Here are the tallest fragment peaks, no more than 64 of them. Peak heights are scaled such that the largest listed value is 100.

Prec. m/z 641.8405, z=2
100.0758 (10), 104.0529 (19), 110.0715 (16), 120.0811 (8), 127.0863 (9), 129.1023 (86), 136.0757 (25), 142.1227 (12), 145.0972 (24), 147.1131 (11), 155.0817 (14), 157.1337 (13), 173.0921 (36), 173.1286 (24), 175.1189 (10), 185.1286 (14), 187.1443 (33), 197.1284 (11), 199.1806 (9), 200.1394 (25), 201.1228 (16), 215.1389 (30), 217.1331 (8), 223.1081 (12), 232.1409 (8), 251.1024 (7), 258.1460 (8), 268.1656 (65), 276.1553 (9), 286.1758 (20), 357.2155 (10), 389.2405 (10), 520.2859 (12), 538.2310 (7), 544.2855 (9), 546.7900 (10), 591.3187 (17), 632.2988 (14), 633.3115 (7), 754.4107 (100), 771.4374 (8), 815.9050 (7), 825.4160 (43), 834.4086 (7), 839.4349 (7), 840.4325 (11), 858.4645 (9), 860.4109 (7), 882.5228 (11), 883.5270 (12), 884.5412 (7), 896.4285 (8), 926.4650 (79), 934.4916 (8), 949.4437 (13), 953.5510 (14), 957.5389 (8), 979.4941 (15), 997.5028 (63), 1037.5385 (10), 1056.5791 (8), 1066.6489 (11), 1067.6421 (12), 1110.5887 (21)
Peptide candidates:
1. ATLATAYAMIEK, probability 99%
Mods: none
Cleavages seen: 9 of 11
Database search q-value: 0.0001
Measured neutral mass: 1281.666 Da
Stretches of unproven order: A1-T2, A6-Y7
Fragment matches:
* 104.0529 = immonium M
* 129.1023 = y1-H2O
* 136.0757 = immonium Y
* 145.0972 = a2
* 147.1131 = y1
* 155.0817 = b2-H2O
* 157.1337 = LA-CO internal
* 173.0921 = b2
* 185.1286 = LA internal
* 187.1443 = TL-CO internal
* 197.1284 = TL-H2O internal
* 215.1389 = TL internal
* 258.1460 = y2-H2O
* 268.1656 = b3-H2O
* 276.1553 = y2
* 286.1758 = b3
* 357.2155 = b4
* 389.2405 = y3
* 520.2859 = y4
* 546.7900 = y10-H2O^2
* 591.3187 = y5
* 825.4160 = y7
* 926.4650 = y8
* 979.4941 = y9-H2O
* 997.5028 = y9
* 1110.5887 = y10

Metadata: The digestion used trypsin. Fragmentation was carried out by HCD, with Orbitrap Exploris 480 as the instrument.